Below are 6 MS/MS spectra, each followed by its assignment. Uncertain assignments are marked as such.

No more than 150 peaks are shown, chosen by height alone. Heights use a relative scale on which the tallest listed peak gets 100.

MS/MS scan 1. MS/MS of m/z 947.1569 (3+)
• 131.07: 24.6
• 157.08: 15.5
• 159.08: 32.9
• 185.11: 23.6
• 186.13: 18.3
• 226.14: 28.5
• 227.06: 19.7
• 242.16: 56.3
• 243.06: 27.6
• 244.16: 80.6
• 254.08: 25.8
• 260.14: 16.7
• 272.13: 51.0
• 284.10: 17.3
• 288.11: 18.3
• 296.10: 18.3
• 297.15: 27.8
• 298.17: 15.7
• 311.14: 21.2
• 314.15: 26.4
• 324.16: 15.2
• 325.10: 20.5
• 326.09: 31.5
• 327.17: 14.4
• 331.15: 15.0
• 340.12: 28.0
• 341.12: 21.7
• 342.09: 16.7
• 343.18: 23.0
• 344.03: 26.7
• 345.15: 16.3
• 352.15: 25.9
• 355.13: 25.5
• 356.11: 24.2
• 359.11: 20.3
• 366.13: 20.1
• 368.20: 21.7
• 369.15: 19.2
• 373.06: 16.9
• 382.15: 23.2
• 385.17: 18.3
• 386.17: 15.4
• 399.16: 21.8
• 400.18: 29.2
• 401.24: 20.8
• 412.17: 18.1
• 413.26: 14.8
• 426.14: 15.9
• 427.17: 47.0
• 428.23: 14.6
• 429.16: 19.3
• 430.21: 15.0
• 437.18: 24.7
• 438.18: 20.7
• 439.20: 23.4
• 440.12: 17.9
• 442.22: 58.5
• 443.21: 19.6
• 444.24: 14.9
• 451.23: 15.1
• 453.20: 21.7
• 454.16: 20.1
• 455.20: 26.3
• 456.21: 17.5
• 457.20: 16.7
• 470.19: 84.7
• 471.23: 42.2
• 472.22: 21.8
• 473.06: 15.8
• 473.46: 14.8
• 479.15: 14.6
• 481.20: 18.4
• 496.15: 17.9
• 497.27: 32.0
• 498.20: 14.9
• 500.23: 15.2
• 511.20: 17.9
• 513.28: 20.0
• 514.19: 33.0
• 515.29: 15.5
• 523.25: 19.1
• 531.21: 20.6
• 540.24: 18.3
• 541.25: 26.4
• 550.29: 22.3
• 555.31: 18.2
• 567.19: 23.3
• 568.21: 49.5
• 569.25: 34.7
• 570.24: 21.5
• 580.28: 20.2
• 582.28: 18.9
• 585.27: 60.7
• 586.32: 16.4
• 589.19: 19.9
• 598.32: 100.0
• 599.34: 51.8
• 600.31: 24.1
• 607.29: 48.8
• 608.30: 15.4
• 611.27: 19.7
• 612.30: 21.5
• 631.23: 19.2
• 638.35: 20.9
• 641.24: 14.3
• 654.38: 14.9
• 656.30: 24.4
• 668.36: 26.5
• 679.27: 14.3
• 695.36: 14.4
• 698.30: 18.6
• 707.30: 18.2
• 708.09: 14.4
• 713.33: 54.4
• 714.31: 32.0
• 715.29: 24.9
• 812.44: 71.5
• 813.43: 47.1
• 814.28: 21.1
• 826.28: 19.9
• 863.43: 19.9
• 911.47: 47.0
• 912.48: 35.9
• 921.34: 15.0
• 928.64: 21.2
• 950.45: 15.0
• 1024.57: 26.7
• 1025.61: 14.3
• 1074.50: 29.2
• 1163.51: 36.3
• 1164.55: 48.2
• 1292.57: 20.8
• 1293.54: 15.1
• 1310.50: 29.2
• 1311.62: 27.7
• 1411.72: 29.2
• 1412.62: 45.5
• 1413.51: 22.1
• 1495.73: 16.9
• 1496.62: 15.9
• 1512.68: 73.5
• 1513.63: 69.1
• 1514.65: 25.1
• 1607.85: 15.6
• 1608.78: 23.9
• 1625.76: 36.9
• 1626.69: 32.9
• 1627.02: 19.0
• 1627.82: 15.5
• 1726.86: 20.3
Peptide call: not identified

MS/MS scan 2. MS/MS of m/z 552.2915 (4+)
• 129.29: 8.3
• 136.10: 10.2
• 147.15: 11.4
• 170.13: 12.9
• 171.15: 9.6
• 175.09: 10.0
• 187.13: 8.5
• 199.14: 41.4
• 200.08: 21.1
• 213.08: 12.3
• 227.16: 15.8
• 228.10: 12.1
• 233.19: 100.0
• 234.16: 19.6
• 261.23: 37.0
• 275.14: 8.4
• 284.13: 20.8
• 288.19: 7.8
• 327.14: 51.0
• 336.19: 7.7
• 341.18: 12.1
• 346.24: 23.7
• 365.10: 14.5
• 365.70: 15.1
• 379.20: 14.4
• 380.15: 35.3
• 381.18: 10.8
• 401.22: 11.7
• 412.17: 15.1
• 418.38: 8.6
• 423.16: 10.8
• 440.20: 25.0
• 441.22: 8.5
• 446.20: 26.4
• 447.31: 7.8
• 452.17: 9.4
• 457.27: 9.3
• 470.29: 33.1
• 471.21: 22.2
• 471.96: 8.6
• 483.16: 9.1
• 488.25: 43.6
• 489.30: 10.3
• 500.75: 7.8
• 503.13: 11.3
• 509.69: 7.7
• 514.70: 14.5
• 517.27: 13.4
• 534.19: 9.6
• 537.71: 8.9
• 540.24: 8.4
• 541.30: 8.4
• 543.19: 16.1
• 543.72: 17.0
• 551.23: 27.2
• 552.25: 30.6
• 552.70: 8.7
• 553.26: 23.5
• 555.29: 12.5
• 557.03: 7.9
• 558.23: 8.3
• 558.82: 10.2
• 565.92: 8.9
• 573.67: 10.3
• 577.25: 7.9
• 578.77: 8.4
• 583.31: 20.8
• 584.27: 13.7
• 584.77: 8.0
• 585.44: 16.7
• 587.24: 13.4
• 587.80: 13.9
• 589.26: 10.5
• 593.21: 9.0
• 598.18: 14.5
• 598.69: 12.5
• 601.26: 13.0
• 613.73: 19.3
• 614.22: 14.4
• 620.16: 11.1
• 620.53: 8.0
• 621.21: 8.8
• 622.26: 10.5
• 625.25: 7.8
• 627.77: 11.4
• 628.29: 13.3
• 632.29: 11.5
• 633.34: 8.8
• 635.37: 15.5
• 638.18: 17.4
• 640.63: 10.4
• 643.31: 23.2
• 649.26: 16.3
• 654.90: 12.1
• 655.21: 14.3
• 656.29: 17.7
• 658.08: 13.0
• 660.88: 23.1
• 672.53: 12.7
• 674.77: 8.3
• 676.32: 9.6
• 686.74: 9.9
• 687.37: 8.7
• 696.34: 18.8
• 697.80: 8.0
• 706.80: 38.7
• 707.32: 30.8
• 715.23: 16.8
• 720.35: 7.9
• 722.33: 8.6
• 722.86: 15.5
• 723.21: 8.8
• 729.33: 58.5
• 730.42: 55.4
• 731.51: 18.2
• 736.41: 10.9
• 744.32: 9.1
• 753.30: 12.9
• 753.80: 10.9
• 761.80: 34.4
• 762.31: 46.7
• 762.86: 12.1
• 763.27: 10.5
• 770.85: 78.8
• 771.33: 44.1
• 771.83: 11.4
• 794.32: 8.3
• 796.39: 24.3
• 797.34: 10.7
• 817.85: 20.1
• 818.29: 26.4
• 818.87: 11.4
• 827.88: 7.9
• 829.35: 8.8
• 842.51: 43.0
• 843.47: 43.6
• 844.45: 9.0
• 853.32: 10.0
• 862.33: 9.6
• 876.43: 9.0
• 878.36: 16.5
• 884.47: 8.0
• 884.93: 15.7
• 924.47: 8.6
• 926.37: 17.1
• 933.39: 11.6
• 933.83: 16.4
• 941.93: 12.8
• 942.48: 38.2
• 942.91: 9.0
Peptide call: unknown

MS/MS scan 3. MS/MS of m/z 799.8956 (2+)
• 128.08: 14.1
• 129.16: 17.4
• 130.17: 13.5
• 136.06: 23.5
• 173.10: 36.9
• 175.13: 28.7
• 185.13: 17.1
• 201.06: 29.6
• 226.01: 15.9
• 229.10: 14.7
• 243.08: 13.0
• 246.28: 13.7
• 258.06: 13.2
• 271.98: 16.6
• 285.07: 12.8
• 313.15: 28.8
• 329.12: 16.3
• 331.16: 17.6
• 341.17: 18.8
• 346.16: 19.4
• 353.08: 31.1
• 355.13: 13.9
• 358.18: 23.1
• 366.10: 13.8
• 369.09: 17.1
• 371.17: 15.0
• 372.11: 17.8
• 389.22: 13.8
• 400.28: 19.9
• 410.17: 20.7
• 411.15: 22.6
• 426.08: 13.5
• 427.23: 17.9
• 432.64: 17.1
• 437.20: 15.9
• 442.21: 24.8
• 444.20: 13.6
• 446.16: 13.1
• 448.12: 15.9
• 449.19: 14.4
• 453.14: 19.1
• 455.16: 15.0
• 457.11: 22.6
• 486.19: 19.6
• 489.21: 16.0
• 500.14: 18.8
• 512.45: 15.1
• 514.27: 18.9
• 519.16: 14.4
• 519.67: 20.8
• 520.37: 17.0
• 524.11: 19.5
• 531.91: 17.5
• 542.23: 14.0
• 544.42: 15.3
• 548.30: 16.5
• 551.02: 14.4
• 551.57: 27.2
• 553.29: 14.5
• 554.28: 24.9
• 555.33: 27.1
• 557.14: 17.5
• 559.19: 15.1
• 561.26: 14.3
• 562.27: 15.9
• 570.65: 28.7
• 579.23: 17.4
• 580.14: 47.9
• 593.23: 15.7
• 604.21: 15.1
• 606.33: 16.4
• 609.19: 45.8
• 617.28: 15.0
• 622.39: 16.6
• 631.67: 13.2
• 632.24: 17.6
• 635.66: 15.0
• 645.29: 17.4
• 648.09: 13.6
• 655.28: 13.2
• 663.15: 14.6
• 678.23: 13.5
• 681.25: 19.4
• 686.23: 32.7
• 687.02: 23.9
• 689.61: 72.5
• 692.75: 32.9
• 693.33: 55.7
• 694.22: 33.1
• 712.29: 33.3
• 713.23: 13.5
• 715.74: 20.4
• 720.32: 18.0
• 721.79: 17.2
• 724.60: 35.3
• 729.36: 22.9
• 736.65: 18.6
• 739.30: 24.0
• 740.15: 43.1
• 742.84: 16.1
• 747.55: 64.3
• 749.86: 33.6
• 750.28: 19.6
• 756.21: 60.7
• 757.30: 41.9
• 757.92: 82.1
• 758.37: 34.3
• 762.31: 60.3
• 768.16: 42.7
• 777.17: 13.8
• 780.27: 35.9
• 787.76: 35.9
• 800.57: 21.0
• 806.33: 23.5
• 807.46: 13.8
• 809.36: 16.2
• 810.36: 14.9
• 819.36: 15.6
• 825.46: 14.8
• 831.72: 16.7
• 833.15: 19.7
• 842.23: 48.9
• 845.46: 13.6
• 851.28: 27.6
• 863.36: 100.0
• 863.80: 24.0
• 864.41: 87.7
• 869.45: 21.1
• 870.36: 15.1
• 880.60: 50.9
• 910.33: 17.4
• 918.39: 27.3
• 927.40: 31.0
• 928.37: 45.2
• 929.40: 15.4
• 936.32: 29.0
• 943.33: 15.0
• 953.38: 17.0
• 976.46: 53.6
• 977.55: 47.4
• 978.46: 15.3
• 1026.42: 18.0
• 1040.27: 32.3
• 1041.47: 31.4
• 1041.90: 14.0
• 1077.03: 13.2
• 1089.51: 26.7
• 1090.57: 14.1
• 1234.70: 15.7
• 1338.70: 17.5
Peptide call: AETGSLLGIAYSNM[Oxidation]R
Est. probability: 0.60
Fragment ions: 136.06 [imm Y], 173.10 [a2], 175.13 [y1], 201.06 [b2], 331.16 [a4], 341.17 [b4-H2O], 446.16 [b5], 559.19 [b6], 686.23 [y5], 729.36 [b8], 927.40 [y8], 1040.27 [y9]

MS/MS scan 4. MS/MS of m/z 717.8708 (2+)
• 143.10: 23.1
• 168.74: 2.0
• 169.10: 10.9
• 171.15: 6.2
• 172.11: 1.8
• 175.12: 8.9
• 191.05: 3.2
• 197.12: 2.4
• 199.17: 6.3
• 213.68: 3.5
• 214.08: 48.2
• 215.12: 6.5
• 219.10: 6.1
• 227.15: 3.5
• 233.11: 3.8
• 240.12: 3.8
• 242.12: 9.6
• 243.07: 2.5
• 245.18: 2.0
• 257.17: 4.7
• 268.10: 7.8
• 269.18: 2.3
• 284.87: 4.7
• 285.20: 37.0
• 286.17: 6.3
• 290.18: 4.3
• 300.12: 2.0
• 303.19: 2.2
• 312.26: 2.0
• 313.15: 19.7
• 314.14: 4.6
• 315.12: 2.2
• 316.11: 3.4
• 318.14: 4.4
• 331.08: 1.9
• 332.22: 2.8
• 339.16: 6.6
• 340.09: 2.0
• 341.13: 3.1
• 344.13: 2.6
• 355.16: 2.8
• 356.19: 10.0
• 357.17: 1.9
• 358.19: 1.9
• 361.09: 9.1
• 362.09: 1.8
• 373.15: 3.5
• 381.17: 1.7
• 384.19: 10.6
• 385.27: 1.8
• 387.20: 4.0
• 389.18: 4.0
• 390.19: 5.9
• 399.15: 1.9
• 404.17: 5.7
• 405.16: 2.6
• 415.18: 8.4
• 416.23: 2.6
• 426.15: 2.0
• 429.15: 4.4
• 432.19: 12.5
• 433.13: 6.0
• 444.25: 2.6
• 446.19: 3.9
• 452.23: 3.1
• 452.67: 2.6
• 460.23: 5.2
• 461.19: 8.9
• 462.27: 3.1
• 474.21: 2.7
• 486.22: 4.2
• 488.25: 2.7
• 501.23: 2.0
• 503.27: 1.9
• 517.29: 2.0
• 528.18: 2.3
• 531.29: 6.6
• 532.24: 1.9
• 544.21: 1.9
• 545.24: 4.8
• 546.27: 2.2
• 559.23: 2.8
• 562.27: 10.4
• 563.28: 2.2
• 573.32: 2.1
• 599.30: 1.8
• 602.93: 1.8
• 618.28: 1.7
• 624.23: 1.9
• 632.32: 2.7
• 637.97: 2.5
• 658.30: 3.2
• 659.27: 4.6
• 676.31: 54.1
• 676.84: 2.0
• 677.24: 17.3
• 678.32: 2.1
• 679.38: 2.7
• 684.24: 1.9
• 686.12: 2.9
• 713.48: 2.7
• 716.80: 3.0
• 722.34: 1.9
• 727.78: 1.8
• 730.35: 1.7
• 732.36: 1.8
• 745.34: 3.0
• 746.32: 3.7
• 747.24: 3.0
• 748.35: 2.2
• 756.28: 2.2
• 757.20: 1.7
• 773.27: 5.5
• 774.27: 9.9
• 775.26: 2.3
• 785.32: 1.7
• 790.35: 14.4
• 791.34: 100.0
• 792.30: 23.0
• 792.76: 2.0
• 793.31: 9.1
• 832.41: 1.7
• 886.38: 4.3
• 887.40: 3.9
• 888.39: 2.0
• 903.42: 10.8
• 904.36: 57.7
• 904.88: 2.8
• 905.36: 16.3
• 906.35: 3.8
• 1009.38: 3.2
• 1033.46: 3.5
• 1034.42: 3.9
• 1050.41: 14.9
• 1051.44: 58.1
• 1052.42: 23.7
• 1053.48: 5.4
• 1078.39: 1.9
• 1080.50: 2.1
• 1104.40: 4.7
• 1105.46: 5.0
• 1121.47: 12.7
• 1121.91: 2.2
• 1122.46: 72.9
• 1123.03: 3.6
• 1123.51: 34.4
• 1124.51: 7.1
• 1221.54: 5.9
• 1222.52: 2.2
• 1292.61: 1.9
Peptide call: no confident match

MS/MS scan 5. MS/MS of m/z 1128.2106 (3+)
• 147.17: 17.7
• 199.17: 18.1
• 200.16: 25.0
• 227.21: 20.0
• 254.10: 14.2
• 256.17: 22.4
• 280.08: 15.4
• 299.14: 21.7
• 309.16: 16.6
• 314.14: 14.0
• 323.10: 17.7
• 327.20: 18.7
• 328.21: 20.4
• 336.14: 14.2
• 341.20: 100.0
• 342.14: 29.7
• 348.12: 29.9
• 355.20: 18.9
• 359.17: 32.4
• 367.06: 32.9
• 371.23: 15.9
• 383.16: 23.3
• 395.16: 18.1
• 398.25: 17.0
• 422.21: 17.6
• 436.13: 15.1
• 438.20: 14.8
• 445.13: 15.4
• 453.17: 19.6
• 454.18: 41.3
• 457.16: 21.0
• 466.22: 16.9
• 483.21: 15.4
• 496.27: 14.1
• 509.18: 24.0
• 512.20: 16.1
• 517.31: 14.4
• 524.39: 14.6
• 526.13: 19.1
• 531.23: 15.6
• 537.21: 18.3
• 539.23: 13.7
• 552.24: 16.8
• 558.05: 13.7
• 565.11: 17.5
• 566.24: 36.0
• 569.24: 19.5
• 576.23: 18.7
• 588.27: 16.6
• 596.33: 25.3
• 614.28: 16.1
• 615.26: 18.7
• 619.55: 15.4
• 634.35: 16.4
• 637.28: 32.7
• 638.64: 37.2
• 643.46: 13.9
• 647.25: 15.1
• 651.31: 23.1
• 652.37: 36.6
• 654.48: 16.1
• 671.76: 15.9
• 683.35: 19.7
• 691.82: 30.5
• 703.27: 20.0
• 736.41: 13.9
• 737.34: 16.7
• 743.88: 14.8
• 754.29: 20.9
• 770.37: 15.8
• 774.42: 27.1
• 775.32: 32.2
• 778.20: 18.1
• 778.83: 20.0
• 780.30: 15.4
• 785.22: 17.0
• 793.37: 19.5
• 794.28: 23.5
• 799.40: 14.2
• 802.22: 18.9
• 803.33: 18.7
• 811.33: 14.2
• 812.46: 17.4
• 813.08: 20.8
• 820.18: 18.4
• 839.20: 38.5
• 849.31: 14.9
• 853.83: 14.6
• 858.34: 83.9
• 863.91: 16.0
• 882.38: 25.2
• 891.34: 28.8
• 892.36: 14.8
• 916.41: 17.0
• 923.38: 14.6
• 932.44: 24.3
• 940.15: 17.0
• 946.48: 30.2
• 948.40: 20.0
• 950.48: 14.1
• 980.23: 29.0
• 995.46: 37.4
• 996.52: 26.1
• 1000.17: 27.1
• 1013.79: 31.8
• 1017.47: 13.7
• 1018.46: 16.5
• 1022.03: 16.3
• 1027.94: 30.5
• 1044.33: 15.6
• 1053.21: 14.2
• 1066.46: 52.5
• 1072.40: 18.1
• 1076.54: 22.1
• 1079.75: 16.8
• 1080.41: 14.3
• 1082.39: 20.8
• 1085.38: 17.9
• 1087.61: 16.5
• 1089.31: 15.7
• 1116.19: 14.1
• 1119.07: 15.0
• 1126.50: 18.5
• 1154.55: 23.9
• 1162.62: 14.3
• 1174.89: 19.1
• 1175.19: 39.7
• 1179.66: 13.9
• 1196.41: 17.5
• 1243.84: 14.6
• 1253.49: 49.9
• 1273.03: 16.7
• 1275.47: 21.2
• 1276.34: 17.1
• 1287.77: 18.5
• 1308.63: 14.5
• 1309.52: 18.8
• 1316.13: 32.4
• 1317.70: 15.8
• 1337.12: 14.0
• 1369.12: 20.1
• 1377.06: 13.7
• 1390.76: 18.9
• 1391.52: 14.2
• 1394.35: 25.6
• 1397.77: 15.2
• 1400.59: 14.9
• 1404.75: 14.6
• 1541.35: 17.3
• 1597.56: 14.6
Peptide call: no confident match

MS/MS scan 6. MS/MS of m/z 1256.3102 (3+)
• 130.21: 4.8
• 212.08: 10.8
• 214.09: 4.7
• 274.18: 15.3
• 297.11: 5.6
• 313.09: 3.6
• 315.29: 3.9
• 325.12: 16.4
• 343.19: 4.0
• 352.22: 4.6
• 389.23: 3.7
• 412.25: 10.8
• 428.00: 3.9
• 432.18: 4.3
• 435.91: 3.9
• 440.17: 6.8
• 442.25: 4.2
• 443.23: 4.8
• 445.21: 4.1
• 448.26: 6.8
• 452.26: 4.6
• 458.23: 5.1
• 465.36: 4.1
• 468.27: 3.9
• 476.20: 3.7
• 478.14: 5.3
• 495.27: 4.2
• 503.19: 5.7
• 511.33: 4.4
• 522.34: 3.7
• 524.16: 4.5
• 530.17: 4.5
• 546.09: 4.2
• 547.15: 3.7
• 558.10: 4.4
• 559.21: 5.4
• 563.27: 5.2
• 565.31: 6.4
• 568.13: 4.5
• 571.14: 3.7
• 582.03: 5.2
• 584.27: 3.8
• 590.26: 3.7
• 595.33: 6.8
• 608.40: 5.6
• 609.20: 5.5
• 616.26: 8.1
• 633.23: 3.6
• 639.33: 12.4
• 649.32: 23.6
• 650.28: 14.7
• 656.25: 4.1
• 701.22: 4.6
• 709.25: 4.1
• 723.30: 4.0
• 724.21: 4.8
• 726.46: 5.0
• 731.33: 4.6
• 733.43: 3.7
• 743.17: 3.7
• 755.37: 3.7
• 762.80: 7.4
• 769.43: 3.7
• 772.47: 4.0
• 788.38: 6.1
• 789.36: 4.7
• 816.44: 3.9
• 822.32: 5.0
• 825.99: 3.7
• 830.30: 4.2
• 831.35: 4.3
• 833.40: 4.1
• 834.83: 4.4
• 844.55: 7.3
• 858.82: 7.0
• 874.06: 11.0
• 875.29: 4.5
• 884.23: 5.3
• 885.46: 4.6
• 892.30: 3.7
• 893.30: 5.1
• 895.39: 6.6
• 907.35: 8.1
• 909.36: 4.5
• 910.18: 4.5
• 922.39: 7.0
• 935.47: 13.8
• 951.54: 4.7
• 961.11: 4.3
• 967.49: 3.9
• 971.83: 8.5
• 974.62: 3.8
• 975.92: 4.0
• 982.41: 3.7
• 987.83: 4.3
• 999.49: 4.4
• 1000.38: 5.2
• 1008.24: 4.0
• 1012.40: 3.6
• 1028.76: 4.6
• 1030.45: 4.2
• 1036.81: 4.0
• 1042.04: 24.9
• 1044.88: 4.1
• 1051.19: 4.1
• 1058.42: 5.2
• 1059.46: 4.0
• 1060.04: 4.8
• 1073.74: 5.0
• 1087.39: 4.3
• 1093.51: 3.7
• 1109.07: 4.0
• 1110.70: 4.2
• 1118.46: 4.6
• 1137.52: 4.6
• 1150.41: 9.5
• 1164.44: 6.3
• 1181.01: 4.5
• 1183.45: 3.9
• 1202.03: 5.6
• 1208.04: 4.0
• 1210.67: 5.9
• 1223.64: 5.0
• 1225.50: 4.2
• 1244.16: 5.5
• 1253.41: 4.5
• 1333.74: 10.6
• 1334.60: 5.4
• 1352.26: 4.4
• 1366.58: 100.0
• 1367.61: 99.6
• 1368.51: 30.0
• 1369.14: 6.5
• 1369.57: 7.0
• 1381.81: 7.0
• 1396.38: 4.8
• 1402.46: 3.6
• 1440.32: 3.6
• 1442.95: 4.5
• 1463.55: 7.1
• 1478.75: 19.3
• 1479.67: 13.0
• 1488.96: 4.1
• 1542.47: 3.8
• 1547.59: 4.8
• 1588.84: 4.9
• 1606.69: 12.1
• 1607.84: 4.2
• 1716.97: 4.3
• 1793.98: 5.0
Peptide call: no reliable match

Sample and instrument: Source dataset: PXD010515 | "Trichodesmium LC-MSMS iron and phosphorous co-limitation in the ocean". The sample was prepared from Trichodesmium erythraeum IMS101. Proteolytic enzyme: trypsin. Data were collected on Orbitrap Fusion. MS2 resolution: low (0.5 m/z tolerance).